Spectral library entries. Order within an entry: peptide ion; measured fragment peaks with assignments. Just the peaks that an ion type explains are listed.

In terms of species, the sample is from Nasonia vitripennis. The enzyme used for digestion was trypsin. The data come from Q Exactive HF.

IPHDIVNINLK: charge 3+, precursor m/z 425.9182
> (110.071) 100 (imm H)
> (129.102) 75 (y1-H2O+)
> (130.086) 35 (y1-NH3+)
> (147.112) 67 (y1+)
> (244.166) 52 (y4++)
> (260.197) 25 (y2+)
> (374.238) 23 (y3+)
> (435.234) 7 (a4+)
> (463.229) 45 (b4+)
> (487.323) 5 (y4+)
> (533.305) 8 (y9++)
> (548.319) 8 (a5+)
> (573.323) 9 (y10-NH3++)
> (576.312) 26 (b5+)
> (581.836) 9 (y10++)
> (584.336) 8 (y5-NH3+)
> (601.364) 40 (y5+)
> (700.436) 6 (y6+)
Reliability: high, 99%

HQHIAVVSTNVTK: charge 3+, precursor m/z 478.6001
> (101.071) 8 (imm Q)
> (110.071) 28 (imm H)
> (129.102) 31 (y1-H2O+)
> (130.086) 14 (y1-NH3+)
> (143.117) 10 (AV-CO internal)
> (147.112) 23 (y1+)
> (157.134) 2 (IA-CO internal)
> (159.112) 14 (VS-CO internal)
> (171.112) 6 (AV internal)
> (171.149) 29 (VV-CO internal)
> (185.128) 2 (IA internal)
> (187.107) 4 (VS internal)
> (199.144) 17 (VV internal)
> (201.123) 3 (VT internal)
> (202.094) 9 (b3++)
> (216.098) 4 (TN internal)
> (223.154) 3 (HI-CO internal)
> (248.114) 3 (b2-H2O+)
> (248.160) 17 (y2+)
> (249.096) 6 (b2-NH3+)
> (251.149) 8 (HI internal)
> (258.637) 54 (b4++)
> (266.124) 16 (b2+)
> (294.155) 100 (b5++)
> (303.130) 5 (STN internal)
> (322.186) 6 (HIA internal)
> (343.689) 26 (b6++)
> (347.228) 8 (y3+)
> (374.714) 2 (y7++)
> (385.172) 53 (b3-H2O+)
> (393.220) 4 (b7++)
> (402.196) 9 (VSTN internal)
> (403.183) 70 (b3+)
> (461.271) 4 (y4+)
> (516.269) 15 (b4+)
> (562.323) 13 (y5+)
> (587.304) 45 (b5+)
> (649.351) 68 (y6+)
> (686.372) 20 (b6+)
> (748.418) 54 (y7+)
> (847.487) 26 (y8+)
> (918.523) 18 (y9+)
Reliability: high, 99%

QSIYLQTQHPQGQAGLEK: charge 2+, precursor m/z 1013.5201
> (147.112) 7 (y1+)
> (198.087) 4 (b2-H2O+)
> (216.097) 11 (b2+)
> (242.148) 4 (LQ internal)
> (249.159) 3 (IY-CO internal)
> (258.144) 8 (y2-H2O+)
> (276.155) 10 (y2+)
> (277.154) 5 (IY internal)
> (301.185) 3 (a3+)
> (311.170) 14 (b3-H2O+)
> (312.157) 3 (b3-NH3+)
> (329.182) 18 (b3+)
> (364.186) 3 (SIY internal)
> (389.238) 6 (y3+)
> (405.213) 5 (YLQ internal)
> (446.260) 16 (y4+)
> (464.249) 4 (y9++)
> (474.234) 10 (b4-H2O+)
> (475.218) 22 (b4-NH3+)
> (492.244) 10 (b4+)
> (517.296) 15 (y5+)
> (577.329) 4 (a5+)
> (587.320) 6 (b5-H2O+)
> (588.302) 12 (b5-NH3+)
> (605.330) 4 (b5+)
> (645.353) 3 (y6+)
> (702.373) 17 (y7+)
> (702.850) 4 (y13-NH3++)
> (711.357) 3 (y13++)
> (715.376) 5 (b6-H2O+)
> (716.367) 5 (b6-NH3+)
> (733.385) 3 (b6+)
> (767.900) 8 (y14++)
> (810.406) 4 (b15-H2O++)
> (816.421) 4 (b7-H2O+)
> (817.413) 7 (b7-NH3+)
> (830.435) 5 (y8+)
> (834.430) 3 (b7+)
> (849.431) 14 (y15++)
> (905.974) 7 (y16++)
> (909.480) 5 (y9-H2O+)
> (927.487) 100 (y9+)
> (931.470) 3 (b17-H2O++)
> (931.957) 4 (b17-NH3++)
> (940.973) 3 (y17-NH3++)
> (944.487) 5 (b8-H2O+)
> (949.483) 4 (y17++)
> (1004.515) 33 (precursor-H2O++)
> (1005.009) 95 (precursor-NH3++)
> (1046.536) 11 (y10-H2O+)
> (1064.545) 32 (y10+)
> (1071.551) 4 (a9+)
> (1081.540) 8 (b9-H2O+)
> (1082.531) 16 (b9-NH3+)
> (1099.545) 14 (b9+)
> (1174.587) 3 (y11-H2O+)
> (1175.579) 12 (y11-NH3+)
> (1192.609) 7 (y11+)
> (1276.614) 4 (y12-NH3+)
> (1293.652) 32 (y12+)
> (1403.704) 4 (y13-H2O+)
> (1404.692) 17 (y13-NH3+)
> (1421.707) 18 (y13+)
> (1492.714) 5 (b13-NH3+)
> (1509.746) 4 (b13+)
> (1534.796) 17 (y14+)
> (1563.744) 3 (b14-NH3+)
> (1580.769) 3 (b14+)
> (1620.776) 3 (b15-NH3+)
> (1697.859) 11 (y15+)
> (1733.850) 3 (b16-NH3+)
Reliability: high, 99%

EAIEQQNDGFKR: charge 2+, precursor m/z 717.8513
> (173.092) 14 (a2+)
> (175.119) 44 (y1+)
> (183.076) 16 (b2-H2O+)
> (201.086) 100 (b2+)
> (243.134) 14 (IE internal)
> (296.161) 13 (b3-H2O+)
> (303.214) 9 (y2+)
> (314.168) 16 (b3+)
> (443.211) 11 (b4+)
> (488.232) 11 (y8-NH3++)
> (496.749) 11 (y8++)
> (507.304) 71 (y4+)
> (552.262) 25 (y9-H2O++)
> (561.270) 27 (y9++)
> (617.806) 41 (y10++)
> (622.331) 10 (y5+)
> (708.845) 55 (precursor-H2O++)
> (736.375) 40 (y6+)
> (864.436) 56 (y7+)
> (975.469) 14 (y8-NH3+)
> (992.485) 71 (y8+)
> (1121.537) 68 (y9+)
> (1234.620) 10 (y10+)
Reliability: high, 99%

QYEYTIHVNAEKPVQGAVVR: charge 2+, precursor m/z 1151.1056
> (175.119) 11 (y1+)
> (274.187) 1 (y2+)
> (292.128) 2 (b2+)
> (404.144) 2 (b3-NH3+)
> (421.171) 3 (b3+)
> (501.313) 3 (y5+)
> (629.369) 3 (y6+)
> (667.264) 5 (b5-H2O+)
> (668.257) 4 (b5-NH3+)
> (685.282) 3 (b5+)
> (752.426) 13 (y14++)
> (780.344) 4 (b6-H2O+)
> (798.371) 1 (b6+)
> (808.964) 5 (y15++)
> (825.491) 23 (y8+)
> (859.491) 4 (y16++)
> (907.434) 2 (a7+)
> (917.418) 2 (b7-H2O+)
> (918.401) 7 (b7-NH3+)
> (935.422) 9 (b7+)
> (941.022) 7 (y17++)
> (953.591) 13 (y9+)
> (996.521) 3 (y18-H2O++)
> (1005.533) 3 (y18++)
> (1016.485) 3 (b8-H2O+)
> (1017.469) 5 (b8-NH3+)
> (1034.490) 9 (b8+)
> (1082.639) 5 (y10+)
> (1130.541) 1 (b9-H2O+)
> (1131.521) 3 (b9-NH3+)
> (1142.113) 36 (precursor-H2O++)
> (1142.593) 100 (precursor-NH3++)
> (1153.672) 7 (y11+)
> (1202.559) 1 (b10-NH3+)
> (1219.573) 1 (b10+)
> (1250.679) 3 (y12-NH3+)
> (1267.711) 30 (y12+)
> (1331.599) 3 (b11-NH3+)
> (1348.614) 4 (b11+)
> (1366.780) 17 (y13+)
> (1458.699) 3 (b12-H2O+)
> (1459.692) 5 (b12-NH3+)
> (1476.725) 5 (b12+)
> (1486.792) 2 (y14-NH3+)
> (1503.839) 34 (y14+)
> (1616.904) 5 (y15+)
> (1655.820) 1 (b14-NH3+)
> (1717.965) 3 (y16+)
Reliability: high, 99%